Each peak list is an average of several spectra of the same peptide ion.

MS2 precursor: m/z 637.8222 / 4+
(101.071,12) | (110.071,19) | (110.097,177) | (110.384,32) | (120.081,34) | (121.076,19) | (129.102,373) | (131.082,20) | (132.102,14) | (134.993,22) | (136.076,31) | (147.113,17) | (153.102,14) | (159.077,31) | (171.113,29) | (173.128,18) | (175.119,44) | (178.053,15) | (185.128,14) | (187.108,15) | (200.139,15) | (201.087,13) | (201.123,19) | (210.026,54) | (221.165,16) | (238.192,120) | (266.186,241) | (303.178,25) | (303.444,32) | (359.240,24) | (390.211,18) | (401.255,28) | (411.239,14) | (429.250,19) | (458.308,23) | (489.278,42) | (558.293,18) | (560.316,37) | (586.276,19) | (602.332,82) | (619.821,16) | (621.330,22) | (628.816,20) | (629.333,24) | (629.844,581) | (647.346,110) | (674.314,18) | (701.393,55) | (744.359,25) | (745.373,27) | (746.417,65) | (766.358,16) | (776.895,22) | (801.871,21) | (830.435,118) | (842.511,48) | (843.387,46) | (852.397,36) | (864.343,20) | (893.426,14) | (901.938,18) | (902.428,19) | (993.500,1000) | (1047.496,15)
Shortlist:
  KLVEGEEGRM(ox)DSPSATVVSAVQSR: high, 90%
Theoretical neutral mass: 2547.2599 Da
Share of listed intensity explained: 13%
Bond coverage: 10 of 23
Identified fragments: [(647.35, "y6"), (746.42, "y7"), (843.39, "b16-H2O++"), (175.12, "y1"), (489.28, "y4"), (560.32, "y5"), (852.40, "b16++"), (629.33, "y6-H2O"), (801.87, "b15++"), (902.43, "b17++ M+1"), (901.94, "b17++"), (390.21, "y3"), (674.31, "b12++"), (766.36, "b14++"), (893.43, "b17-NH3++"), (101.07, "imm Q")]

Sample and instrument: Sample organism: Escherichia coli. Fragmented using HCD.